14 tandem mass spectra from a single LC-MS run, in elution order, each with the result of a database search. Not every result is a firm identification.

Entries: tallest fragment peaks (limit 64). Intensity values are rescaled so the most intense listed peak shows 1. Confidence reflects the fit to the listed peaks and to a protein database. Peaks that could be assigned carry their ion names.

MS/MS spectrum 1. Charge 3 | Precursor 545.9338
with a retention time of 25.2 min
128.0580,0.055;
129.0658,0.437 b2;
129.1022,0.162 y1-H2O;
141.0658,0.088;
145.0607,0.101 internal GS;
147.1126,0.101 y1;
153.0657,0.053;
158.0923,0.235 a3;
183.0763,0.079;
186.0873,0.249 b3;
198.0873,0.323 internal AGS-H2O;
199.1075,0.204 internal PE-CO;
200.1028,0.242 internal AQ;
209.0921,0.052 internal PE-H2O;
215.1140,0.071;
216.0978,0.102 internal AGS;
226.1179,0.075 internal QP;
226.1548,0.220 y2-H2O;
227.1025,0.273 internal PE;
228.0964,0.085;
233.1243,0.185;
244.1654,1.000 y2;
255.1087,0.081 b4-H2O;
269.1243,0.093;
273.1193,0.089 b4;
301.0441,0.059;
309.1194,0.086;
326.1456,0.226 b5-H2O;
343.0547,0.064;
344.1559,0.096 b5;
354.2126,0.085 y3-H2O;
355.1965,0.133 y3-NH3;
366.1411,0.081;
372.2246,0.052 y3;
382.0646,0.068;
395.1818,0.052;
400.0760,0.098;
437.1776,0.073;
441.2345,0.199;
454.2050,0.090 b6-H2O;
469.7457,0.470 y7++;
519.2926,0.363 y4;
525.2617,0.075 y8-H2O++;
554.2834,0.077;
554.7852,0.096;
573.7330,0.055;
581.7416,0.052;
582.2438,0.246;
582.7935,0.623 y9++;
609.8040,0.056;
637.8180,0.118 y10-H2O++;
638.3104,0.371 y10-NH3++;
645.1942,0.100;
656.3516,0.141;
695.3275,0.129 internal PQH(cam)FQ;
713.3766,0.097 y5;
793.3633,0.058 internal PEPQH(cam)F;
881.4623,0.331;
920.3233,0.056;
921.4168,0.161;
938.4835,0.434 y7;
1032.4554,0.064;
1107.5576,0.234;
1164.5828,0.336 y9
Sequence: GAGSAQPEPQH(cam)FQPK (low); GAGSAQPE(cam)PQHFQPK (very low)
Same sequence; the site is what is uncertain.
Observed mass: 1634.780 Da

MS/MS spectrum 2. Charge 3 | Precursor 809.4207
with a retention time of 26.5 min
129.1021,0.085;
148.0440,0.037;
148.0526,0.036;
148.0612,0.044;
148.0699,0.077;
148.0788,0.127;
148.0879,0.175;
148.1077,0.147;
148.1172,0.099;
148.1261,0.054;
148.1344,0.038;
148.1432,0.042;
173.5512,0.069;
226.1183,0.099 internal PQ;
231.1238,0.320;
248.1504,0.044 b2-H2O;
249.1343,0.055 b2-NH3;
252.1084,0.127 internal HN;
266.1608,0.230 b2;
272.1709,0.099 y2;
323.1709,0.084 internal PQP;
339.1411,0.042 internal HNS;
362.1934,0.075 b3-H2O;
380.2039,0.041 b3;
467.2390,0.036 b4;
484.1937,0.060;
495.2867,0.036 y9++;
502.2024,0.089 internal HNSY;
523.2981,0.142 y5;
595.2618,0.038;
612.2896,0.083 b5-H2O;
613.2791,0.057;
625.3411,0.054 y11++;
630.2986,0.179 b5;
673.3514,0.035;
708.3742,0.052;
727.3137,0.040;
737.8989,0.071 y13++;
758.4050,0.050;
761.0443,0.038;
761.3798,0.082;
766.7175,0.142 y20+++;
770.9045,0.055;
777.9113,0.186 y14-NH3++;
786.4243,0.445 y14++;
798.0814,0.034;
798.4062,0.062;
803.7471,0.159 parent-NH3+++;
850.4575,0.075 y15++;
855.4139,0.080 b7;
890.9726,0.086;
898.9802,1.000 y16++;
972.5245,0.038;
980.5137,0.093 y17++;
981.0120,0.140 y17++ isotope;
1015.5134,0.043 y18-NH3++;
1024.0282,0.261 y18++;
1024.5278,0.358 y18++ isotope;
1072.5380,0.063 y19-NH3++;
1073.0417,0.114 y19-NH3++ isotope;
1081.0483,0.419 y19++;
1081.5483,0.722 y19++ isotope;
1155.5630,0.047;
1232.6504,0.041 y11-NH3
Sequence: KHNSYPQPPQPYPAQR(me)PPGPR (high)
Elemental formula: C110H164N34O29
Theoretical neutral mass: 2425.2403 Da
Protein match: Kinesin-like protein KIF1C (KIF1C, O43896)
Observed mass: 2425.240 Da

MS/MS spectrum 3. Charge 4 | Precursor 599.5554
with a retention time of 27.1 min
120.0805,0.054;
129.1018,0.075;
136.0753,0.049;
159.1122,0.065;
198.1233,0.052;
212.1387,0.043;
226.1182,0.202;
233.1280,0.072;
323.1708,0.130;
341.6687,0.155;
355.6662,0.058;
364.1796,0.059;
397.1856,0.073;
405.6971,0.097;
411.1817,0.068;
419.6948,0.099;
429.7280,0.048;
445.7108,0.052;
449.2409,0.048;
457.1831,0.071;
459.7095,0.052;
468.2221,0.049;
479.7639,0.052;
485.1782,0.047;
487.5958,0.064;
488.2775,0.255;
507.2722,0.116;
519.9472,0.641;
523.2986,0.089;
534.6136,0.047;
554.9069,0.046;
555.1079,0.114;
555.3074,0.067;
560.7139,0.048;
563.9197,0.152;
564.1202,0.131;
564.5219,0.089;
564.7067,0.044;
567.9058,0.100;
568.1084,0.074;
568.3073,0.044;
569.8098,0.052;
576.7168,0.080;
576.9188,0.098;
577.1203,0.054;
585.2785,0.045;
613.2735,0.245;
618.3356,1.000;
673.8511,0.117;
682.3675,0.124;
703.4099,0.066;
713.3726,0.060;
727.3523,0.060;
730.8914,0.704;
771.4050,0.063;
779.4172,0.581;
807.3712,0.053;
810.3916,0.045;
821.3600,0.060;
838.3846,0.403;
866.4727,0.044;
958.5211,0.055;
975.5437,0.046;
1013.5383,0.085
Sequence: no confident match
Observed mass: 2394.192 Da

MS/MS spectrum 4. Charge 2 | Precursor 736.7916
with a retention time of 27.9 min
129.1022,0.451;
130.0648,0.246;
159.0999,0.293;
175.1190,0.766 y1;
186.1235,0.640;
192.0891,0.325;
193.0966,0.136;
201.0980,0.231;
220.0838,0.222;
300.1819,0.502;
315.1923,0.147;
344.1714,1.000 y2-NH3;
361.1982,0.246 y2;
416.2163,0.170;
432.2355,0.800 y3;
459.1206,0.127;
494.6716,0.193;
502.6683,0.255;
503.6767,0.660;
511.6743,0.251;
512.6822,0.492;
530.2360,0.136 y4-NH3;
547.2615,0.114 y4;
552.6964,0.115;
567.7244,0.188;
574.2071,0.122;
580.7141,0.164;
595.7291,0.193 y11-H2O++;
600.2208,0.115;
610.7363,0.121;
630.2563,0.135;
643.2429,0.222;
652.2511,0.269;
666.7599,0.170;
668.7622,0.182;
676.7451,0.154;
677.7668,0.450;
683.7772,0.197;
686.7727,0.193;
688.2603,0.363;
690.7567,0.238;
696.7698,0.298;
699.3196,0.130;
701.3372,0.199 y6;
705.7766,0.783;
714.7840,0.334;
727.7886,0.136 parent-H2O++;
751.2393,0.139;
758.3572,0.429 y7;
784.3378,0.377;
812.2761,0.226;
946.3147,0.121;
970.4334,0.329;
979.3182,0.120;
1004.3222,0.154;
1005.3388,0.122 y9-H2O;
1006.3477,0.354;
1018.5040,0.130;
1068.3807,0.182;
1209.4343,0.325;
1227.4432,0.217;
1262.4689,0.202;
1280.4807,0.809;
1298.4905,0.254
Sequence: TYGKPDGPGDAWR plus an iron(III) ion in place of three protons (+52.911 Da), site not determined (high)
Protein match: Kinesin-like protein KIF1C (KIF1C, O43896)
Observed mass: 1471.569 Da

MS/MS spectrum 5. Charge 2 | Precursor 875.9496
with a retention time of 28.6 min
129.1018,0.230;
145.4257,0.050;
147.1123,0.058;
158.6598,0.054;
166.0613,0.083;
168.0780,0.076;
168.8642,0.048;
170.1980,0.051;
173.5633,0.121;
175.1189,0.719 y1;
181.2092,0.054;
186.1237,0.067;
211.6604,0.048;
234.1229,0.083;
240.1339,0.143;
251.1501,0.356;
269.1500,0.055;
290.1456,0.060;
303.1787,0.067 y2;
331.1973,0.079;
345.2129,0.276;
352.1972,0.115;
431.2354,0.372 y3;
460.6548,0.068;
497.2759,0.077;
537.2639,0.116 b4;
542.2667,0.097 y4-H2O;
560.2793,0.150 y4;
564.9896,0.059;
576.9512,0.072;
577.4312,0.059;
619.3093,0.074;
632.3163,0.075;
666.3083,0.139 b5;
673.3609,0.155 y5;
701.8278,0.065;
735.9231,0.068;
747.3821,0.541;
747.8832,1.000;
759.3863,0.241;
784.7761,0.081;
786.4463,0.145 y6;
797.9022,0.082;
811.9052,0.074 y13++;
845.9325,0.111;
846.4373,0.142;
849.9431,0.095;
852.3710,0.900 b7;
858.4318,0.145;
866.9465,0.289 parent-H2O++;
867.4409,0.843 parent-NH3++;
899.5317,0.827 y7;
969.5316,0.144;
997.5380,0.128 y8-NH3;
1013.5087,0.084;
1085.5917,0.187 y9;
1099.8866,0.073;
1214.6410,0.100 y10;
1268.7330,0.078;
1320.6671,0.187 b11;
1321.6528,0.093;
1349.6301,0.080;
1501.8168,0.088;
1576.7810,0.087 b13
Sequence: KEKEEADLLLEQQR plus a sodium ion in place of a proton (+21.982 Da), site not determined (high)
Observed mass: 1749.885 Da

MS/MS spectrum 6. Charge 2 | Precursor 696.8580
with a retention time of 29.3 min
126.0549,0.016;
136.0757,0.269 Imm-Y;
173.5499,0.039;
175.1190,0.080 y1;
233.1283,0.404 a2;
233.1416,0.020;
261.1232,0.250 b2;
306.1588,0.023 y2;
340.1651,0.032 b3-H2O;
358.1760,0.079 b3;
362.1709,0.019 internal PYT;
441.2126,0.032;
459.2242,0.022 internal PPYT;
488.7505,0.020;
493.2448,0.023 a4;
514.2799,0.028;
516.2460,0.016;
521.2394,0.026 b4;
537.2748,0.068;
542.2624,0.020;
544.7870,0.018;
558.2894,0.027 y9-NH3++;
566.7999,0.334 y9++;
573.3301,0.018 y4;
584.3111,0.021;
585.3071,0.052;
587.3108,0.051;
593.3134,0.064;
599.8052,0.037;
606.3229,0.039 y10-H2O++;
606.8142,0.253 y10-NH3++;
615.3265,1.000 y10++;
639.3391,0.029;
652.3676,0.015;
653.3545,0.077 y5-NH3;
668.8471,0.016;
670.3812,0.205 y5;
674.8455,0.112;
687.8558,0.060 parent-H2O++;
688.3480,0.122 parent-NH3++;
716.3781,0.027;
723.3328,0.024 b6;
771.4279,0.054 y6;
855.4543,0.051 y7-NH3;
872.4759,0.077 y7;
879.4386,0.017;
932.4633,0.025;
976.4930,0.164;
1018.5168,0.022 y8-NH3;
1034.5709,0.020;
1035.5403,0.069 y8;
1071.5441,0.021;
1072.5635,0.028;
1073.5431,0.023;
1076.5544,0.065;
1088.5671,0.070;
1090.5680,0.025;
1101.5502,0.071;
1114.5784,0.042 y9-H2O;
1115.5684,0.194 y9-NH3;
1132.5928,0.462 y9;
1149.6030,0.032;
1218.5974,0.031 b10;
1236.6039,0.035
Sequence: YPPYTTPPR(me)MR (high)
Elemental formula: C64H97N17O16S
Theoretical neutral mass: 1391.7020 Da
Protein match: Kinesin-like protein KIF1C (KIF1C, O43896)
Observed mass: 1391.701 Da

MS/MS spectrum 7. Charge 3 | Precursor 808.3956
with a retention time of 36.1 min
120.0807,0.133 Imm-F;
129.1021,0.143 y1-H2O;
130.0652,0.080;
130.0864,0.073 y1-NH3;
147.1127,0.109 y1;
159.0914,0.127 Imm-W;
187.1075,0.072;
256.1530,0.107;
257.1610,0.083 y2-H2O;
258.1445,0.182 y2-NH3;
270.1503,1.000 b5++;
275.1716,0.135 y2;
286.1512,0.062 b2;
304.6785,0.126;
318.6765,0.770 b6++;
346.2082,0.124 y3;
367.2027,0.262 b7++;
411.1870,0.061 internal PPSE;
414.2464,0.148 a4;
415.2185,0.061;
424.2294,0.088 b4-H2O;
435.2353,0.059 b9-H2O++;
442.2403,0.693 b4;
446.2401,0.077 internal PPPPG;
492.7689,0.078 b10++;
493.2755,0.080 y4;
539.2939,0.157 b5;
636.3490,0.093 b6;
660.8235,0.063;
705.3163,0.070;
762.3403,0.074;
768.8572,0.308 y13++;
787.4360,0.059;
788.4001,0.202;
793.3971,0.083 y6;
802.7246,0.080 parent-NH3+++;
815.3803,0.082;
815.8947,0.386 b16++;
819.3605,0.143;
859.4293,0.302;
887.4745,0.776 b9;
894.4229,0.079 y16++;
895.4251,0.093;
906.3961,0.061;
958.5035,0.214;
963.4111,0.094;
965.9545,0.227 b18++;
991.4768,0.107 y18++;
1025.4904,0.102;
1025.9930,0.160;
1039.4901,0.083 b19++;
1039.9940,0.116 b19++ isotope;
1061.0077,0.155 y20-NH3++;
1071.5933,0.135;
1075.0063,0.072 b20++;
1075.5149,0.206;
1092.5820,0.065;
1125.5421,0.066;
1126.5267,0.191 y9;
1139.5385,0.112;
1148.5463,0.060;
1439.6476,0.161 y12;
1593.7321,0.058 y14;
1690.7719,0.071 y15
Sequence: ERGVPPPPGPPSEPVDWNFAQK with a sodium ion in place of a proton (+21.982 Da); the site is not settled (high)
Protein match: Kinesin-like protein KIF1C (KIF1C, O43896)
Observed mass: 2422.165 Da

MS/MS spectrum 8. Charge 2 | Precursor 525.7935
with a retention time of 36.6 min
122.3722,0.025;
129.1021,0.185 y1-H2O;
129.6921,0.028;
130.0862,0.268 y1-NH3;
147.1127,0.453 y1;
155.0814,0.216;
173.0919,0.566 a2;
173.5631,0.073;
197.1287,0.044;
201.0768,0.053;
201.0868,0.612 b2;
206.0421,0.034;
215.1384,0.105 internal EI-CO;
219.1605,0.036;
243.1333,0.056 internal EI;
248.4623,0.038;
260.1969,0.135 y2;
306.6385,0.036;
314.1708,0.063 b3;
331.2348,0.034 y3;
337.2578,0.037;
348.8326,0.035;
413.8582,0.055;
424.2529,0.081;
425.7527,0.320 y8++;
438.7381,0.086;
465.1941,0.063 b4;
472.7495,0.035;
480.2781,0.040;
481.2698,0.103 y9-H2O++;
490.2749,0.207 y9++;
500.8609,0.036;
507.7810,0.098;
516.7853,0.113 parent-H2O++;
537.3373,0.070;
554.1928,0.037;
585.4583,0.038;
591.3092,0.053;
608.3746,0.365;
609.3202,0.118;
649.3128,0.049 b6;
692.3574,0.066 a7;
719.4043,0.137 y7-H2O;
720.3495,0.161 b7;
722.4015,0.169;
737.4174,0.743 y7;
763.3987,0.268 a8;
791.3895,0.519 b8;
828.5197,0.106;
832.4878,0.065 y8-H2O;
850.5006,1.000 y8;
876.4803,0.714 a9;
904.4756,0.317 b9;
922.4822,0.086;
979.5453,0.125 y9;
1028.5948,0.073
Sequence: AEIEALAALK plus a sodium ion in place of a proton (+21.982 Da), site not determined (high)
Protein match: Kinesin-like protein KIF1C (KIF1C, O43896)
Observed mass: 1049.572 Da

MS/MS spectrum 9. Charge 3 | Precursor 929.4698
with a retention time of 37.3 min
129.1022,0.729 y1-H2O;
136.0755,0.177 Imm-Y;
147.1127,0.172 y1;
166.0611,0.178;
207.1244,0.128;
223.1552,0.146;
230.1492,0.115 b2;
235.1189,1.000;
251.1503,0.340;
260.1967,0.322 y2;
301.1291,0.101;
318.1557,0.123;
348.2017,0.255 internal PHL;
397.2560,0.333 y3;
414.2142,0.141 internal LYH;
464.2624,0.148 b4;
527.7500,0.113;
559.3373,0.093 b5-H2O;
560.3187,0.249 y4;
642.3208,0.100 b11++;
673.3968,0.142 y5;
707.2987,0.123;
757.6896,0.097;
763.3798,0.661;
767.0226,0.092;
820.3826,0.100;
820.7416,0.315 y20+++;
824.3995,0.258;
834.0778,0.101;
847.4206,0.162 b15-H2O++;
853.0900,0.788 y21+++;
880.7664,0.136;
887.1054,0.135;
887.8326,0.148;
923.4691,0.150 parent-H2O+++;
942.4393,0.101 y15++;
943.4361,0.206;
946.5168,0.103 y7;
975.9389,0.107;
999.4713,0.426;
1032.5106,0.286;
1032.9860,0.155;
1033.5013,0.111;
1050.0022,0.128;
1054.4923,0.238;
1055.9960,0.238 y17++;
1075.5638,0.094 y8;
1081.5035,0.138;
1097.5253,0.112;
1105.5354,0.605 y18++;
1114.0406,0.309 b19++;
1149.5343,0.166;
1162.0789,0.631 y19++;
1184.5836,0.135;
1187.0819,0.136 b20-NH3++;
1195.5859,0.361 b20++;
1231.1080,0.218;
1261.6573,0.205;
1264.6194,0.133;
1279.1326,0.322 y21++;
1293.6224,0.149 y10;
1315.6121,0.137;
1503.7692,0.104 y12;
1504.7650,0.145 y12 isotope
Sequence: KTPHLVNLNEDPLMSEC(cam)LLYHIK, carrying a sodium ion in place of a proton (+21.982 Da) at an undetermined site (high)
Protein match: Kinesin-like protein KIF1C (KIF1C, O43896)
Observed mass: 2785.388 Da

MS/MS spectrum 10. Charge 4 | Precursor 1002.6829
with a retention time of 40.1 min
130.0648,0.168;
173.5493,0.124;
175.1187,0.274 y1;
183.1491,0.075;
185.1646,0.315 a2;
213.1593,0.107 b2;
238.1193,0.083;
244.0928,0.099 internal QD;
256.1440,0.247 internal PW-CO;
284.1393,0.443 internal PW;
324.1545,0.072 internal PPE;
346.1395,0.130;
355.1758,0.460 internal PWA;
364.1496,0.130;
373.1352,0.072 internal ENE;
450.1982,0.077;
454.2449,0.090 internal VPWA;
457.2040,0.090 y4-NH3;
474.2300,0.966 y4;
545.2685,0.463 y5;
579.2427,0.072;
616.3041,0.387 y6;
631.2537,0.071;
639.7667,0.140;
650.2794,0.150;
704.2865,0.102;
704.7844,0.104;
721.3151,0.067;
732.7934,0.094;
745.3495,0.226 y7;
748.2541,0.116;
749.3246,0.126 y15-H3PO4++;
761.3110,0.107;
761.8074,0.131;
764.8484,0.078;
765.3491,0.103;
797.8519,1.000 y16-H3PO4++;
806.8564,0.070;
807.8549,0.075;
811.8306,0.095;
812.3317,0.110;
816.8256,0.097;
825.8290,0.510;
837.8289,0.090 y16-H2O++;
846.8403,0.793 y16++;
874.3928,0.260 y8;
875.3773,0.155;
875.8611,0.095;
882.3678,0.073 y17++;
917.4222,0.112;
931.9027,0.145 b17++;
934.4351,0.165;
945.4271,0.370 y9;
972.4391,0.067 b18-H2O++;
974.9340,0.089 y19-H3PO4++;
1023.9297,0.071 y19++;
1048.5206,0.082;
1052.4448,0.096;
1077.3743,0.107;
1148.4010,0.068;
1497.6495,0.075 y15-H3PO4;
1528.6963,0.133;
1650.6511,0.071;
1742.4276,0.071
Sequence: VIPLAQDHEDENEEGGEVPWAPPEGS(ph)EAAEEAAPSDR (high)
Elemental formula: C166H248N45O69P
Theoretical neutral mass: 4006.7018 Da
Protein match: Kinesin-like protein KIF1C (KIF1C, O43896)
Observed mass: 4006.702 Da

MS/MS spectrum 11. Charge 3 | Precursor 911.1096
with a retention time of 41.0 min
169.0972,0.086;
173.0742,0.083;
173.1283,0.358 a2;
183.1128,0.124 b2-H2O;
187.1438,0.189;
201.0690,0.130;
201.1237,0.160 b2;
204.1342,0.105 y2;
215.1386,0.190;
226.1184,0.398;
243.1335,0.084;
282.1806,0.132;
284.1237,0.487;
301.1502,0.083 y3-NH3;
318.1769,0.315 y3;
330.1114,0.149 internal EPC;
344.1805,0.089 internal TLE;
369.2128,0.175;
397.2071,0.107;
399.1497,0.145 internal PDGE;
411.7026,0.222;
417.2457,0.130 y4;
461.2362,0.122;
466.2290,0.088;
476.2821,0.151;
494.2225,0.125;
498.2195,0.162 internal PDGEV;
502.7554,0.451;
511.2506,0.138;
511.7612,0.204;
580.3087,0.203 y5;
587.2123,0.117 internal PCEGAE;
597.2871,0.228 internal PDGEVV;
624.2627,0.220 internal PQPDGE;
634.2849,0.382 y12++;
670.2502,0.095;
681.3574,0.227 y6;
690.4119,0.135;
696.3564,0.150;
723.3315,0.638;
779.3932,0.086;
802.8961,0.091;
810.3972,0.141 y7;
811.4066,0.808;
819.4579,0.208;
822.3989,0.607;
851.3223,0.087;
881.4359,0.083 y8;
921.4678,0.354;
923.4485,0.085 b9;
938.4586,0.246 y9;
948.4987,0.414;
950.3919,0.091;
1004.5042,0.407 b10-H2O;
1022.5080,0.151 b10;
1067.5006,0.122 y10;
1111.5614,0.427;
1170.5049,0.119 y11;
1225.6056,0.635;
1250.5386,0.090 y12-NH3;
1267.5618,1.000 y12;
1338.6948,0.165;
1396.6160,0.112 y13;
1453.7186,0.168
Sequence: SIPQPDGEVVVTLEPCEGAETYVNGK (very high)
Elemental formula: C118H187N29O43S
Theoretical neutral mass: 2730.3058 Da
Protein match: Kinesin-like protein KIF1C (KIF1C, O43896)
Observed mass: 2730.307 Da

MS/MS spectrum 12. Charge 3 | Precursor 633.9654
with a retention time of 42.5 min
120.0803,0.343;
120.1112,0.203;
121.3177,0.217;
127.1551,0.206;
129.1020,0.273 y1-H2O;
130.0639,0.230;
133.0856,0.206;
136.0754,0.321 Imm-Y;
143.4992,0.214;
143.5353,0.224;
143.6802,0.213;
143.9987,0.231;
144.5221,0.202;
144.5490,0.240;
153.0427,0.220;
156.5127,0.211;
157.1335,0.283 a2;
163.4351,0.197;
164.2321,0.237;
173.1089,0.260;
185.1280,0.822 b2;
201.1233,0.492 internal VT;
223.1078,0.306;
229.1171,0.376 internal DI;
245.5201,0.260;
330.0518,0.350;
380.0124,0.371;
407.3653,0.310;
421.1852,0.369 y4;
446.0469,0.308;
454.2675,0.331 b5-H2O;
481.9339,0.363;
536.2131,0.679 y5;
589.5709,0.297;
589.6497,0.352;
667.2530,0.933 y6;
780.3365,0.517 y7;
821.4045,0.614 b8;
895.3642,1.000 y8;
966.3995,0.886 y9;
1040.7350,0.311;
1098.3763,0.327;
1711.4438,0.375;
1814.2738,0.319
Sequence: LAVTSYADIADLMDCGNK (high)
Elemental formula: C80H130N20O29S2
Theoretical neutral mass: 1898.8754 Da
Protein match: Kinesin-like protein KIF1C (KIF1C, O43896)
Observed mass: 1898.874 Da

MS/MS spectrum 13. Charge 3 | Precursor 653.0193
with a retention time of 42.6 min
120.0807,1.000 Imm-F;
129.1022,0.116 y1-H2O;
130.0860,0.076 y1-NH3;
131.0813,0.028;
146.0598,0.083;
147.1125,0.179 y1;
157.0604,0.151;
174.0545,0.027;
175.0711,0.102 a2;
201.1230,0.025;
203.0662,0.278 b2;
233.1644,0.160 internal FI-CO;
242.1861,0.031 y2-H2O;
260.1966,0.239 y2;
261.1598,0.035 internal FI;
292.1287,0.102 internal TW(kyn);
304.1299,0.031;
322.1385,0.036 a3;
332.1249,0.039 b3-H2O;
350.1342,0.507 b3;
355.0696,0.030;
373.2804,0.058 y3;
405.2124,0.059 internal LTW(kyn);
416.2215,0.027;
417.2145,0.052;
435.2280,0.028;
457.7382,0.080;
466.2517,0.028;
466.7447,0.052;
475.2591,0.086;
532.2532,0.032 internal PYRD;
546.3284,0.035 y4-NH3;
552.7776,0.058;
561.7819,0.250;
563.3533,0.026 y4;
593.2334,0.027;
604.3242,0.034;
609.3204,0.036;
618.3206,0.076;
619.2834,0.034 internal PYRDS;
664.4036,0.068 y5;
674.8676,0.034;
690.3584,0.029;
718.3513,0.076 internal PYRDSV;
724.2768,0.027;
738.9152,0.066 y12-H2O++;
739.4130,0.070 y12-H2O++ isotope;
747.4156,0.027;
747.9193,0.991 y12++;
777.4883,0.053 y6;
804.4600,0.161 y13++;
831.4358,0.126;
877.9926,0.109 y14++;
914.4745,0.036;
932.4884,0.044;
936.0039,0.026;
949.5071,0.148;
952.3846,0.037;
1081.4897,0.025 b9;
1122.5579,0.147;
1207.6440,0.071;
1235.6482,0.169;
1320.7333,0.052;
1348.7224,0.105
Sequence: SDFIPYRDSVLTW(kyn)LLK (high)
Elemental formula: C92H141N21O26
Theoretical neutral mass: 1956.0357 Da
Protein match: Kinesin-like protein KIF1C (KIF1C, O43896)
Observed mass: 1956.036 Da

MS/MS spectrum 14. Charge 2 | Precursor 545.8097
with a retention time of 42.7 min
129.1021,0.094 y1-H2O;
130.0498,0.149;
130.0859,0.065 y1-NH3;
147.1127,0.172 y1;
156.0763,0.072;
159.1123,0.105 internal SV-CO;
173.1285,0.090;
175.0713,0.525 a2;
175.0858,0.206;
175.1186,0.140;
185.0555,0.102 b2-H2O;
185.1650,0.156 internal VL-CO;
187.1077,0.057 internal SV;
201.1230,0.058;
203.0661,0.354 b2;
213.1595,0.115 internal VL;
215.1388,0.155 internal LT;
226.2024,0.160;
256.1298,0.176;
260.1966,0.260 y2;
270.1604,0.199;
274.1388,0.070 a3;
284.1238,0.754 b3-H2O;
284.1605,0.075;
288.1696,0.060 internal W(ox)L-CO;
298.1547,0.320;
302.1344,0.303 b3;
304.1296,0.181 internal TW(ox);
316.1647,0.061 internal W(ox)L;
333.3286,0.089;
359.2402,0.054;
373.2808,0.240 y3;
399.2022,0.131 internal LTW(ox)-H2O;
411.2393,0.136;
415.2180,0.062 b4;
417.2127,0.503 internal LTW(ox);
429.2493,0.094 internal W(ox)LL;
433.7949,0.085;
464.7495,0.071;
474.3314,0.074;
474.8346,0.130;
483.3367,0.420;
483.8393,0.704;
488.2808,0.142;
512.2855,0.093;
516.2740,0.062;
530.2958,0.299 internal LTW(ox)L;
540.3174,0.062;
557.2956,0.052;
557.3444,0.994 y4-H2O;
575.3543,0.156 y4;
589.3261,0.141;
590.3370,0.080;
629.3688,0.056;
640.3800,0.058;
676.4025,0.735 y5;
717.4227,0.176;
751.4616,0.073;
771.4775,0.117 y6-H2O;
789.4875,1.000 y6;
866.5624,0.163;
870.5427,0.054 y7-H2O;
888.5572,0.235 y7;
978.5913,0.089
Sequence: DSVLTW(ox)LLK (high)
Elemental formula: C51H83N11O15
Theoretical neutral mass: 1089.6070 Da
Observed mass: 1089.605 Da

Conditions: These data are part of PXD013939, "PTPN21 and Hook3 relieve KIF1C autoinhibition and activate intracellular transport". Sample source (organism): Homo sapiens. Crosslinking mass spectrometry of purified recombinant human KIF1C-GFP to probe intramolecular autoinhibitory contacts between motor domain and stalk. KIF1C was crosslinked alone at physiological salt, alone at high salt, or together with the PTPN21 FERM domain, using BS3 or EDC crosslinkers. Recorded for this sample: material: purified recombinant KIF1C-GFP; treatment: none (KIF1C alone); salt: 500 mM NaCl. Proteolysis was carried out with trypsin. Acquisition was done on Orbitrap Fusion.